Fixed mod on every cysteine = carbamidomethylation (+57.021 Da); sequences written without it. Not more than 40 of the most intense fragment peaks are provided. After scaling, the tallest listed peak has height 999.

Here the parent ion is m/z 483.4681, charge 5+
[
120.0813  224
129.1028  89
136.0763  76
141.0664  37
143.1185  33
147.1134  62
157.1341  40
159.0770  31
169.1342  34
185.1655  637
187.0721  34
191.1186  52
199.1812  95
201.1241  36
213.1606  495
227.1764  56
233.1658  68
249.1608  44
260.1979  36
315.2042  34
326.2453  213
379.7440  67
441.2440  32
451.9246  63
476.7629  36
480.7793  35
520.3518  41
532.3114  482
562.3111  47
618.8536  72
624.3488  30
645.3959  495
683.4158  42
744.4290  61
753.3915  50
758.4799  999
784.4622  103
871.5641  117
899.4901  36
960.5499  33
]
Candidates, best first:
1. ALKEYLKPGETGIFLETAHPAK	about even
Neutral mass: 2412.304 Da
Assignments:
mz,ion
120.0813,F immonium
129.1028,y1-H2O
136.0763,Y immonium
147.1134,y1
753.3915,y7
157.1341,a2
201.1241,y2-NH3
315.2042,y3
624.3488,y6

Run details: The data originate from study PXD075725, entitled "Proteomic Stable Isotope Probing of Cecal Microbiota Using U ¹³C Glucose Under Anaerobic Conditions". Recorded for this sample: organism: mouse cecal microbiota; treatment: 100% U-13C glucose labelling; medium: deoxygenated M9 medium with 0.3 g/L sodium thioglycolate; setting: anaerobic incubation. Protease: trypsin. The instrument in this experiment was Orbitrap Fusion Lumos; ions were fragmented by HCD.